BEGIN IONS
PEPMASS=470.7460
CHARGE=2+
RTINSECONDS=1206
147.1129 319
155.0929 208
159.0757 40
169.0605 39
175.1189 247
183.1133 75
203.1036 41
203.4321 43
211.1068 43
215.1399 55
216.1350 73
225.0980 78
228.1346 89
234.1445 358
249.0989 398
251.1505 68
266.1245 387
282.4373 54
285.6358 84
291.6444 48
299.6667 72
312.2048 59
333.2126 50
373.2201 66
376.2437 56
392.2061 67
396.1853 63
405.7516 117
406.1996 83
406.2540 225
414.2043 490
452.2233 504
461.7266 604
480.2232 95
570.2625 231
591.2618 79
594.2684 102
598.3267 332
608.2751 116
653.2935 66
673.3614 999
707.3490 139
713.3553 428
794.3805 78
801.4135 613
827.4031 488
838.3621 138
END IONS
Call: LNDHQVSK (prob. 99%)
Modifications: none; Chemical formula: C39H65N13O14; Theoretical neutral mass: 939.4774 Da; Explained intensity: 41%; Bonds covered: 7 of 7; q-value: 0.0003; Stretches of unproven order: none
Fragment assignments: y(1) = 147.1129, y(2) = 234.1445, y(3) = 333.2126, y(5) = 598.3267, y(5)++ = 299.6667, y(6) = 713.3553, y(7) = 827.4031, y(7)++ = 414.2043, b(2) = 228.1346, b(4) = 480.2232, b(5) = 608.2751, b(6) = 707.3490, b(7) = 794.3805, y(2)-H2O = 216.1350, b(2)-NH3 = 211.1068, b(5)-NH3 = 591.2618, a(4) = 452.2233

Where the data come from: This one is from Arabidopsis thaliana. The sample was digested using trypsin.